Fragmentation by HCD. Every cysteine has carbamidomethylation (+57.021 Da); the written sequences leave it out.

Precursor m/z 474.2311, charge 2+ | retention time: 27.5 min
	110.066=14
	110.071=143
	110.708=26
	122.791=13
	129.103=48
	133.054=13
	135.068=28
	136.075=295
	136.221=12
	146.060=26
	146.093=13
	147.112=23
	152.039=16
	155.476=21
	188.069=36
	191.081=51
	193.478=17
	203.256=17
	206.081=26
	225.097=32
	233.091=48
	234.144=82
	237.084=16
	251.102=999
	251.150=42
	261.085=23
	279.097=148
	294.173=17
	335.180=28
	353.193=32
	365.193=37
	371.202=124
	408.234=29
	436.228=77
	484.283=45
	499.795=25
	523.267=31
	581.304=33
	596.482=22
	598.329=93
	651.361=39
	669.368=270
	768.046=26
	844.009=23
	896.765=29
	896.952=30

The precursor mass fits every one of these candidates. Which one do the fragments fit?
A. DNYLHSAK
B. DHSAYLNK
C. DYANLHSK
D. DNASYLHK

Answer: C (DYANLHSK).

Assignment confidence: secure, 99%
Peak labels:
110.071 Imm-H
129.103 y(1)-18
136.075 Imm-Y
147.112 y(1)
225.097 internal-HS
234.144 y(2)
251.102 a(2)
251.150 internal-LH
261.085 b(2)-18
279.097 b(2)
353.193 y(3)-18
365.193 internal-NLH
371.202 y(3)
436.228 internal-ANLH
484.283 y(4)
581.304 y(5)-17
598.329 y(5)
651.361 y(6)-18
669.368 y(6)